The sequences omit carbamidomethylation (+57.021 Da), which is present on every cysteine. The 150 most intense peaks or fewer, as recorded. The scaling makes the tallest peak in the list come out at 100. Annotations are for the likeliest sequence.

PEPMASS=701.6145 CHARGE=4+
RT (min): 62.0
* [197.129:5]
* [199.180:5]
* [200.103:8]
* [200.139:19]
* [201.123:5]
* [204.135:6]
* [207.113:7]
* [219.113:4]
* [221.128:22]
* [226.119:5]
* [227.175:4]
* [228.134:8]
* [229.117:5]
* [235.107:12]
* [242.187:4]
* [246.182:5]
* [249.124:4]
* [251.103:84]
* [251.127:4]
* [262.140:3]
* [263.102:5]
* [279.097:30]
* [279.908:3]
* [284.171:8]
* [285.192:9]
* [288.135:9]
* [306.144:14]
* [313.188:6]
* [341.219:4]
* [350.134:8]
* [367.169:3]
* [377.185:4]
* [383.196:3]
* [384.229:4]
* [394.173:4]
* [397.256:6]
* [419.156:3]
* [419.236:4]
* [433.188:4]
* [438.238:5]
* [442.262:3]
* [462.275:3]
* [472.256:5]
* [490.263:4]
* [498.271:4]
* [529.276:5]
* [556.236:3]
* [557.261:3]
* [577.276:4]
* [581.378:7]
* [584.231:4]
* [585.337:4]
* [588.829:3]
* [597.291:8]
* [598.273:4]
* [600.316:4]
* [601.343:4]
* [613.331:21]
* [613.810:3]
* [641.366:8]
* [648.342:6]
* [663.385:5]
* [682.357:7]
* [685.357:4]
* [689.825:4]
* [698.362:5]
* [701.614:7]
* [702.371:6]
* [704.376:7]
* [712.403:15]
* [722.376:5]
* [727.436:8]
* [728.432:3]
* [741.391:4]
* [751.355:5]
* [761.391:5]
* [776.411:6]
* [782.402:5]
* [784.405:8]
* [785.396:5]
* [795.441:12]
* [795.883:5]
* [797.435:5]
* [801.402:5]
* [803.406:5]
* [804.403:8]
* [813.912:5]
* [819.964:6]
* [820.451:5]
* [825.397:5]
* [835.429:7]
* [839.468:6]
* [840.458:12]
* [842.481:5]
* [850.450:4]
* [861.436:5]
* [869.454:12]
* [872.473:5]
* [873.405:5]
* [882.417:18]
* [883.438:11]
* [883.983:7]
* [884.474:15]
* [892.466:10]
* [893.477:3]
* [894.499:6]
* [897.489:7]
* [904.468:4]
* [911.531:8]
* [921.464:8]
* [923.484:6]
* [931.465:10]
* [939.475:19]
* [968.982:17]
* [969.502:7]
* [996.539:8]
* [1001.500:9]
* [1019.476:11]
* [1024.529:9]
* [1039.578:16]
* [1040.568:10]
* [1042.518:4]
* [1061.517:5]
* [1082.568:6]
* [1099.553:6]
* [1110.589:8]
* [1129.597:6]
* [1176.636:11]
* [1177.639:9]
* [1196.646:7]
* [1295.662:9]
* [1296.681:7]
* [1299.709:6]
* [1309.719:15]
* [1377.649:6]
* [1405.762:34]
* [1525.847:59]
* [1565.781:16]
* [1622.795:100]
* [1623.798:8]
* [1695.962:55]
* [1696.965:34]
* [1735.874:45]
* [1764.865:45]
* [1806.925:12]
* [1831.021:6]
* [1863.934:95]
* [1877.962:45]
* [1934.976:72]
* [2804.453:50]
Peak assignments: no assignments
Match: no reliable match
Precursor neutral mass: 2802.429 Da

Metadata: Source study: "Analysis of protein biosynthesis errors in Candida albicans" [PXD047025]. Species: Candida albicans. Sample conditions: strain: T0; genotype: wild type; material: cells; medium: YPD; time: exponential phase (OD 1.0-1.5). Proteolysis: trypsin. Spectra were acquired on Q Exactive.